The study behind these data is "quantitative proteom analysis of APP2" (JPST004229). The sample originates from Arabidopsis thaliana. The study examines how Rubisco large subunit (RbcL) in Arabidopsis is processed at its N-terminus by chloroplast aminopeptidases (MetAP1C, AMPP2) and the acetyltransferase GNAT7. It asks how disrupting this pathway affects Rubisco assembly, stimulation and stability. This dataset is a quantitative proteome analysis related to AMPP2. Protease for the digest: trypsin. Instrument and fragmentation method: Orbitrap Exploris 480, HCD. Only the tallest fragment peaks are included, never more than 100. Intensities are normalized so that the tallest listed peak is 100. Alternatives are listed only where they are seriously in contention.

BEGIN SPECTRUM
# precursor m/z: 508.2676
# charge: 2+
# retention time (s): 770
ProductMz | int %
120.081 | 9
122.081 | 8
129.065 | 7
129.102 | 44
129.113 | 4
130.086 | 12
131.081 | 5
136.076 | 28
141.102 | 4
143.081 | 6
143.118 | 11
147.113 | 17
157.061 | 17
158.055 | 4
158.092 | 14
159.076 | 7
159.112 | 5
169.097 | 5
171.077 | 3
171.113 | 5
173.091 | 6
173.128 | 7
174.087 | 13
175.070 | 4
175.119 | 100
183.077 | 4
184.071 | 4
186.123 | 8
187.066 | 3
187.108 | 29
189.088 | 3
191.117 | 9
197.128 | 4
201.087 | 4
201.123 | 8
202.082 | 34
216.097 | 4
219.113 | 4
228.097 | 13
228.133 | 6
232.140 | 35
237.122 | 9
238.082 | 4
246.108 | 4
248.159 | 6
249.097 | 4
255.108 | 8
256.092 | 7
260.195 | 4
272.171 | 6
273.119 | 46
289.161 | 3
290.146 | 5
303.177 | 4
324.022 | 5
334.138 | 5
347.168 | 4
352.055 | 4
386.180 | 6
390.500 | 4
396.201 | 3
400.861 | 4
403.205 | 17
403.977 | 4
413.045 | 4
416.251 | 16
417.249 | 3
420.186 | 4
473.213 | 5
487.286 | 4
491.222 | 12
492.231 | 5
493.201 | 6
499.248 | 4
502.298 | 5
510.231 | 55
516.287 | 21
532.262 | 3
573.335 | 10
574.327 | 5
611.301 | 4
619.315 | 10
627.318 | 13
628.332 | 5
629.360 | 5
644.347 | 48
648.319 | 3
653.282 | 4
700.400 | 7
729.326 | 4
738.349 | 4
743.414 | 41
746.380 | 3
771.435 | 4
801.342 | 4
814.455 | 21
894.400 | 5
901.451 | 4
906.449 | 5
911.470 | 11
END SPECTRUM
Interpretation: NSAVQLNNR
Conf.: 99%
Modified residues: none | Theoretical neutral mass: 1014.5207 Da | Share of listed intensity explained: 38% | Organism: Arabidopsis thaliana | Neutral mass: 1014.521 Da
Peak assignments: 175.119 is y1; 644.347 is y5; 273.119 is b3; 743.414 is y6; 202.082 is b2; 814.455 is y7; 516.287 is y4; 403.205 is y3; 158.092 is y1-NH3; 174.087 is a2; 627.318 is y5-NH3; 255.108 is b3-H2O; 256.092 is b3-NH3; 386.180 is y3-NH3; 184.071 is b2-H2O; 129.113 is R immonium; 289.161 is y2